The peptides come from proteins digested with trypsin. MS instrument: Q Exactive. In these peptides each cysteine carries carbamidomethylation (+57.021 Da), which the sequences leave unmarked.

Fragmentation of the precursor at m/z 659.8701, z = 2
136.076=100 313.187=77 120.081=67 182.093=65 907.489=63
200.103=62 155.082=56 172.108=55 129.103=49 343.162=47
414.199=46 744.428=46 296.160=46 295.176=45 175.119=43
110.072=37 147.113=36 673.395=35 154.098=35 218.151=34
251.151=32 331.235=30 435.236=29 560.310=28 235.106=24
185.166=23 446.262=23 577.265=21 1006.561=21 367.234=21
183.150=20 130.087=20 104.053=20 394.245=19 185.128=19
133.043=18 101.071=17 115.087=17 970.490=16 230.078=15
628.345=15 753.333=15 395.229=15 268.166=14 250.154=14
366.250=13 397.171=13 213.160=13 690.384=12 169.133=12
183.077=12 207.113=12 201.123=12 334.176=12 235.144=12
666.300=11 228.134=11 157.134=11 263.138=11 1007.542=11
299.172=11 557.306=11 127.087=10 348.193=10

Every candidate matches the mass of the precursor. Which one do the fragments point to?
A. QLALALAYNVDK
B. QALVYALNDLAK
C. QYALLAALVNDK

Option B. Matched fragment ions of the b and y series: 3 for A, 11 for B and 1 for C.

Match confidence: high, 99%
Ion assignments:
147.113	y1
218.151	y2
331.235	y3
446.262	y4
560.310	y5
673.395	y6
744.428	y7
907.489	y8
1006.561	y9
200.103	b2
313.187	b3
129.103	y1-H2O
130.087	y1-NH3
201.123	y2-NH3
182.093	b2-H2O
183.077	b2-NH3
295.176	b3-H2O
296.160	b3-NH3
394.245	b4-H2O
395.229	b4-NH3
557.306	b5-H2O
628.345	b6-H2O
970.490	b9-H2O
101.071	a1
172.108	a2
157.134	int(AL-CO)
185.128	int(AL)
185.166	int(LV-CO)
213.160	int(LV)
228.134	int(LN)
230.078	int(ND)
235.144	int(VY-CO)
263.138	int(VY)
299.172	int(ALN)
334.176	int(VYA)
343.162	int(LND)
348.193	int(YAL)
414.199	int(ALND)
136.076	immonium Y